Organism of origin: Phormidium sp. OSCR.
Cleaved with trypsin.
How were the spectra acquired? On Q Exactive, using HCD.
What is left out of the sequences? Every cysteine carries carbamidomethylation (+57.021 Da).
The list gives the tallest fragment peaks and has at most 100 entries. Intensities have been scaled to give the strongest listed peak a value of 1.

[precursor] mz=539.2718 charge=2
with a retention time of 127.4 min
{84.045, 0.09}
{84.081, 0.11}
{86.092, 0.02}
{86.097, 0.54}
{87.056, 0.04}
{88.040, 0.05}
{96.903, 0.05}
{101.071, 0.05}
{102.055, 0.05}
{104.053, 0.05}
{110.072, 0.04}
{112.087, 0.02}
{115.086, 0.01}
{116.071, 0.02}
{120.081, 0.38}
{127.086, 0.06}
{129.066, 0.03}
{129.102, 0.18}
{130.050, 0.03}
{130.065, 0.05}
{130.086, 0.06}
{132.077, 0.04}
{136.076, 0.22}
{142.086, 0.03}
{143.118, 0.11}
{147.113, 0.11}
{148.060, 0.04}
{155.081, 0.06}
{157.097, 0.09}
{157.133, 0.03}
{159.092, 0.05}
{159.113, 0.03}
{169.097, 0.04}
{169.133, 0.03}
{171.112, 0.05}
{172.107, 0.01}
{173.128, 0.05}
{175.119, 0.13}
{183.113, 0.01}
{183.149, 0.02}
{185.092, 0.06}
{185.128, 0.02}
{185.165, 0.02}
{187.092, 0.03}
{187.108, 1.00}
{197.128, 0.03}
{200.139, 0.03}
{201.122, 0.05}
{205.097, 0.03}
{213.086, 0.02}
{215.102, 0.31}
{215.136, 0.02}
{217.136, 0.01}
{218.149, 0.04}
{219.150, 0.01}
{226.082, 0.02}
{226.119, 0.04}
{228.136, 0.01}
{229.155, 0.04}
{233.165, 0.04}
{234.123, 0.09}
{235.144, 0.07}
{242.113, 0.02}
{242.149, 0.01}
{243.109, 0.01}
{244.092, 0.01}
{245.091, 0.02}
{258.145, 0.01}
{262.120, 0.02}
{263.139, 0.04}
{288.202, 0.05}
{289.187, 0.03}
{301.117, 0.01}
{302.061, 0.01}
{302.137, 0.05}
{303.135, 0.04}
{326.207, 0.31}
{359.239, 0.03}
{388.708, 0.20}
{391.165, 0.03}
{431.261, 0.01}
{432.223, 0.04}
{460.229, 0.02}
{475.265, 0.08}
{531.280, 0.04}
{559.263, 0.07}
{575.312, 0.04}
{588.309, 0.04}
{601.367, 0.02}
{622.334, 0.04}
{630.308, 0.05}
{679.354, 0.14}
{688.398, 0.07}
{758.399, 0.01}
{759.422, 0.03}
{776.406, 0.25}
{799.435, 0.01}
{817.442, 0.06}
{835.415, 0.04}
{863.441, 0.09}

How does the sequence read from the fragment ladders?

Charge 2+ and m/z 539.2718 put the neutral mass of the precursor at 1076.529 Da.

y series read C-terminus first; origin at water plus a proton (19.018):
y1 147.113: +128.095 = K
y2 218.149: +71.036 = A
y3 289.187: +71.038 = A
y4 475.265: +186.078 = W
y5 622.334: +147.069 = F
y6 679.354: +57.020 = G
y7 776.406: +97.052 = P
y8 863.441: +87.035 = S
End of the y ladder to MH+: 214.10 = possibly D + V (order not shown)

b ladder, read from the N-terminal end, beginning with a proton (1.007):
b2 215.102: +214.095 = possibly D + V (order not shown)
b3 302.137: +87.035 = S

Sequence with mass gaps: [214.095 Da]SPGFWAAK.

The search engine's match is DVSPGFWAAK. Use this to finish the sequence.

214.095 Da is DV, whose residues add up to 214.095.
Calculated mass 1076.529 Da; observed 1076.529 Da.

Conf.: 99%
Assigned peaks: 84.081: imm. K-NH3, 88.040: a1, 120.081: imm. F, 127.086: int. PG-CO, 129.102: y1-H2O, 130.086: y1-NH3, 147.113: y1, 155.081: int. PG, 157.097: int. SP-CO, 159.092: imm. W, 185.092: int. SP, 187.108: a2, 200.139: y2-H2O, 201.122: y2-NH3, 205.097: int. GF, 215.102: b2, 218.149: y2, 242.113: int. SPG, 289.187: y3, 302.137: b3, 388.708: y7^2, 432.223: y8^2, 475.265: y4, 559.263: int. PGFWA, 622.334: y5, 679.354: y6, 776.406: y7, 863.441: y8